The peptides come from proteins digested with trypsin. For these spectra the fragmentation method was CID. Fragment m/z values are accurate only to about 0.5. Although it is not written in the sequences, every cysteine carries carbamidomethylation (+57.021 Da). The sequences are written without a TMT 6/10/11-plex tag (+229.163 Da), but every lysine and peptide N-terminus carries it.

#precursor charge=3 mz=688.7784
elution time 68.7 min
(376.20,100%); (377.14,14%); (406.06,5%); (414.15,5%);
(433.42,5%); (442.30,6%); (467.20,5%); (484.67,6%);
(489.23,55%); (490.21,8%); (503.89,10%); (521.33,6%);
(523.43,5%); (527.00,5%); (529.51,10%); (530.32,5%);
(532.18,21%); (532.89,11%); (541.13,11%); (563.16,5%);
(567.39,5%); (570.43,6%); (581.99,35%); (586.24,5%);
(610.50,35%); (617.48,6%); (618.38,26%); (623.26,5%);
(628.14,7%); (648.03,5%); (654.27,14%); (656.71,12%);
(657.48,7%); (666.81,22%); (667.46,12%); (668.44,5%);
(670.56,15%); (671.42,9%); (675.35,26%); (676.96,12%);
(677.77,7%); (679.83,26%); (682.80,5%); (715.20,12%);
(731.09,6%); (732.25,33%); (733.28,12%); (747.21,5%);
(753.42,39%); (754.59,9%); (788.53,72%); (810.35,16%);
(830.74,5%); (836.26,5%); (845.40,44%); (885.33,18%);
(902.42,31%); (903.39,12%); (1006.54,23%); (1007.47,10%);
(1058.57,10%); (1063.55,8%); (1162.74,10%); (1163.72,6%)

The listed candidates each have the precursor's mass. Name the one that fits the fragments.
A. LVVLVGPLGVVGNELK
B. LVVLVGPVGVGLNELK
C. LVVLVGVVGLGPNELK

The answer is B.

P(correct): 99%
Peak assignments: 376.20 [y1] | 377.14 [y1 M+1] | 442.30 [b2] | 489.23 [y2] | 490.21 [y2 M+1] | 503.89 [b8++] | 529.51 [y8++] | 532.18 [b9++] | 541.13 [b3] | 581.99 [b10++] | 610.50 [b11++] | 618.38 [y3] | 654.27 [b4] | 656.71 [y11++] | 666.81 [b12++] | 732.25 [y4] | 733.28 [y4 M+1] | 753.42 [b5] | 754.59 [b5 M+1] | 788.53 [b14++] | 810.35 [b6] | 845.40 [y5] | 885.33 [y6-NH3] | 902.42 [y6] | 903.39 [y6 M+1] | 1006.54 [b8] | 1007.47 [b8 M+1] | 1058.57 [y8] | 1063.55 [b9] | 1162.74 [b10] | 1163.72 [b10 M+1]